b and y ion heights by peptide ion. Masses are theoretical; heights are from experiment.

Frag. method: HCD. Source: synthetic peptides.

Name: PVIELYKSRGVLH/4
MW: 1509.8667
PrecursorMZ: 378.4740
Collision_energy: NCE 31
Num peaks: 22
156.08 100 y(1)
197.13 35 b(2)
269.16 12 y(2)
310.21 18 b(3)
320.52 5 y(8)^3
334.70 15 y(6)^2
358.21 4 y(9)^3
398.74 36 y(7)^2
401.23 2 y(10)^3
425.25 2 y(4)
438.92 10 y(11)^3
439.26 34 b(4)
471.95 4 y(12)^3
480.27 36 y(8)^2
536.82 25 y(9)^2
552.34 4 b(5)
581.35 2 y(5)
601.34 37 y(10)^2
657.88 9 y(11)^2
668.38 12 y(6)
796.48 9 y(7)
959.54 5 y(8)

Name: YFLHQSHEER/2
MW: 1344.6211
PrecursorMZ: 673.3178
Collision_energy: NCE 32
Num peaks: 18
175.12 26 y(1)
304.16 42 y(2)
311.14 61 b(2)
424.22 3 b(3)
433.20 16 y(3)
461.71 100 y(7)^2
518.25 74 y(8)^2
561.28 18 b(4)
570.26 18 y(4)
591.79 32 y(9)^2
657.30 71 y(5)
689.34 13 b(5)
776.37 8 b(6)
785.35 97 y(6)
922.41 76 y(7)
1035.50 39 y(8)
1042.47 8 b(8)
1171.52 8 b(9)

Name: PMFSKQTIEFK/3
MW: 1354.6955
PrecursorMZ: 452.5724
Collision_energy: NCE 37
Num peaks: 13
147.11 85 y(1)
229.10 65 b(2)
294.18 100 y(2)
376.17 19 b(3)
423.22 30 y(3)
463.20 12 b(4)
490.77 7 y(8)^2
536.31 20 y(4)
591.30 7 b(5)
637.36 32 y(5)
765.41 21 y(6)
893.51 7 y(7)
980.54 12 y(8)

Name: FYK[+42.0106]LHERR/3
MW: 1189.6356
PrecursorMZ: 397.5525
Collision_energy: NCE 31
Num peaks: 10
166.11 1 y(2)^2
175.12 25 y(1)
299.16 7 y(4)^2
331.22 7 y(2)
355.71 20 y(5)^2
440.76 76 y(6)^2
460.26 1 y(3)
481.24 1 b(3)
522.29 100 y(7)^2
597.32 1 y(4)

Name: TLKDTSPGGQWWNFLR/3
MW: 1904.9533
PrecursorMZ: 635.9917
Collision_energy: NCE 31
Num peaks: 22
175.12 18 y(1)
215.14 16 b(2)
288.20 9 y(2)
368.20 2 y(5)^2
400.71 2 b(8)^2
435.27 13 y(3)
458.26 7 b(4)
461.24 2 y(6)^2
549.31 63 y(4)
559.31 6 b(5)
586.29 3 b(11)^2
630.82 11 y(10)^2
646.34 26 b(6)
735.39 100 y(5)
800.41 3 b(8)
857.44 10 b(9)
921.47 65 y(6)
985.49 25 b(10)
1049.53 3 y(7)
1106.55 5 y(8)
1163.57 8 y(9)
1171.57 2 b(11)

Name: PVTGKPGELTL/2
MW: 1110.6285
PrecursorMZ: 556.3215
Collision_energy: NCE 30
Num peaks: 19
132.10 37 y(1)
197.13 72 b(2)
233.15 33 y(2)
242.15 3 b(5)^2
298.18 14 b(3)
355.20 2 b(4)
383.71 3 b(8)^2
440.25 15 b(9)^2
483.29 11 b(5)
490.77 21 b(10)^2
629.35 43 y(6)
637.37 2 b(7)
757.45 7 y(7)
766.41 9 b(8)
814.47 15 y(8)
879.49 14 b(9)
915.51 100 y(9)
980.54 5 b(10)
1014.58 19 y(10)